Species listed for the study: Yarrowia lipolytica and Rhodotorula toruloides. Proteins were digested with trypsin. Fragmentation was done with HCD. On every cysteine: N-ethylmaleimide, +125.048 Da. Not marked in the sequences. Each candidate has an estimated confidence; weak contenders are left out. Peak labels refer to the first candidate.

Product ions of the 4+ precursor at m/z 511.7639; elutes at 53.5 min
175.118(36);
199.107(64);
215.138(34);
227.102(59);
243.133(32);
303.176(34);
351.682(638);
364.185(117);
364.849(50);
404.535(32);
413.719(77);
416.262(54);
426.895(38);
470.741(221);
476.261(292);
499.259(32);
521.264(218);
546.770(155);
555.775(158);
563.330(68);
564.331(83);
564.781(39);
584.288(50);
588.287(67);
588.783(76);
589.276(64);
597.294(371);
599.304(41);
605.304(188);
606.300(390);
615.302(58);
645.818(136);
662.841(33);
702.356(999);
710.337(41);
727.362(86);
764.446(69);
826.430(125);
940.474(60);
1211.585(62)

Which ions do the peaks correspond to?
y1 175.118, internal-PE-CO 199.107, internal-TI 215.138, internal-PE 227.102, y6++ 351.682, b6++ 364.185, b7++ 413.719, b8++ 470.741, y4 476.261, b9++ 521.264, b10-H2O++ 555.775, b10++ 564.781, b5 599.304, y5 605.304, b11-H2O++ 606.300, b11++ 615.302, b12-H2O++ 662.841, y6 702.356, b6-NH3 710.337, b6 727.362, b7 826.430, b8 940.474, b11-H2O 1211.585

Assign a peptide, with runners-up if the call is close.
RHTGFQVNTSTIPEGPFR
Match confidence: high, 99%
Close rivals: -